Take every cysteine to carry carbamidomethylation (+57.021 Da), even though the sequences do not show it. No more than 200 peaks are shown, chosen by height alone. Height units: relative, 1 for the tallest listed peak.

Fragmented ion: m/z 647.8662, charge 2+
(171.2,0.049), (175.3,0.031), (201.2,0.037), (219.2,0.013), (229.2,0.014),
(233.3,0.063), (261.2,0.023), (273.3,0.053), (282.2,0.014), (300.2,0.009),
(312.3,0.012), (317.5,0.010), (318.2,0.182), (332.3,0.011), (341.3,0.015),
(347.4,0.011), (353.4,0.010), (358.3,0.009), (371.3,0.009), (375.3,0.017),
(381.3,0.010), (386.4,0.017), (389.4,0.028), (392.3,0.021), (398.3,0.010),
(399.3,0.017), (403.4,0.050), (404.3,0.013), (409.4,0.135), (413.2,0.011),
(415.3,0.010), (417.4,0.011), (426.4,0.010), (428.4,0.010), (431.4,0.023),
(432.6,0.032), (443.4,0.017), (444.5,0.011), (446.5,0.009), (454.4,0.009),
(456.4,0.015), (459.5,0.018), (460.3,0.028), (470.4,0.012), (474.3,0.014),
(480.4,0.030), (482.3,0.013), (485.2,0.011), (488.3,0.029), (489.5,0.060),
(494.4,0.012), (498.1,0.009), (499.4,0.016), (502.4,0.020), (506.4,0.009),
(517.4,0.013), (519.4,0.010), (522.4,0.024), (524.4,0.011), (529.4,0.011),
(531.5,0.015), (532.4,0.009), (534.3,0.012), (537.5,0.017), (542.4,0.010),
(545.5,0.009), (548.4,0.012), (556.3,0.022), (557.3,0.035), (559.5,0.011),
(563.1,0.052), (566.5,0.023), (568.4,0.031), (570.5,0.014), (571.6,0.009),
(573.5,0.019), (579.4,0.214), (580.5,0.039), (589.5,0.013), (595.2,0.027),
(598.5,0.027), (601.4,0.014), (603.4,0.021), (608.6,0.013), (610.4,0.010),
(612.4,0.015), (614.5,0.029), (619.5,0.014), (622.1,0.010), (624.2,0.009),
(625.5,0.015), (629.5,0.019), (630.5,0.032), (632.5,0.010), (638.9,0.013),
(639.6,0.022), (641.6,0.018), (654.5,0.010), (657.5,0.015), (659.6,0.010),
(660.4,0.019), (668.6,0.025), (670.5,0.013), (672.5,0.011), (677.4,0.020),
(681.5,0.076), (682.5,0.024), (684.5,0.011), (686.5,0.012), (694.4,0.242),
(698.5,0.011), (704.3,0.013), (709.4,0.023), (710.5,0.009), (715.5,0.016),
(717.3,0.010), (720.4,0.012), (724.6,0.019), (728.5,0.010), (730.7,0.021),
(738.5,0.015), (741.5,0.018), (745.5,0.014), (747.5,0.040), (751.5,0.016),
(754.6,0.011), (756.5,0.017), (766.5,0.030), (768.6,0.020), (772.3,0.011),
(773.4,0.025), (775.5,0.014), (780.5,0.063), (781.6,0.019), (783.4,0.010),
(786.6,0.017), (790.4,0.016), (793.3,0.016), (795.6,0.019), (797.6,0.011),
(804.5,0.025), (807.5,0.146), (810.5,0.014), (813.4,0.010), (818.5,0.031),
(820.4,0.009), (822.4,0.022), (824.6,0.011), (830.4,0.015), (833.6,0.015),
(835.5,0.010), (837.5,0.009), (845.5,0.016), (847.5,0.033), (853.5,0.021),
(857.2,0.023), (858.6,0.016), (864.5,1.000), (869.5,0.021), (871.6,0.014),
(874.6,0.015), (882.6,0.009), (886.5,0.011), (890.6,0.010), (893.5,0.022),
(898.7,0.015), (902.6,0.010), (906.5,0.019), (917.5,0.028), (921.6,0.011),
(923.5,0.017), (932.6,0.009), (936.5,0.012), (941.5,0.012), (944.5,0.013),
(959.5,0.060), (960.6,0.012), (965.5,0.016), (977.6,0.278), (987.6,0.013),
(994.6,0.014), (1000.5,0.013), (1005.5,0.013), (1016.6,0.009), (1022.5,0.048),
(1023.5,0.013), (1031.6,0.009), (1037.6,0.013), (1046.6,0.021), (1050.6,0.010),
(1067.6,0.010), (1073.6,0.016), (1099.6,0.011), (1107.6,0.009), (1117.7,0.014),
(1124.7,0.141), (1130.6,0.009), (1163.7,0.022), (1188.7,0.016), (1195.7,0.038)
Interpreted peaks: y1 at 175.3, y3 at 409.4, y4 at 522.4, y5 at 579.4, y6 at 694.4, y7 at 807.5, y8 at 864.5, y9 at 977.6, y10 at 1124.7, y11 at 1195.7, y11^2+ at 598.5, b2 at 171.2, b3 at 318.2, b4 at 431.4, b5 at 488.3, b8 at 773.4, y3-NH3 at 392.3, y6-NH3 at 677.4, y8-NH3 at 847.5, y9-H2O at 959.5, a4 at 403.4, a5 at 460.3, y5 M+1 at 580.5, y9-H2O M+1 at 960.6
Proposed peptides:
#1 VAFIGIDGLPHR (99%)
PTMs: none
Calculated monoisotopic mass: 1293.7194 Da
Explained intensity: 49%
Cleavages seen: 10 of 11
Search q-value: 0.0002
Neutral mass: 1293.718 Da
Order not fixed by the main ion series: P10-H11

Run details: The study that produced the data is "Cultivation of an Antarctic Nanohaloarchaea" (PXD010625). Proteolytic enzyme: trypsin. The experiment used Orbitrap Fusion Lumos as its mass spectrometer. The fragment scans are low resolution (about ±0.5 m/z).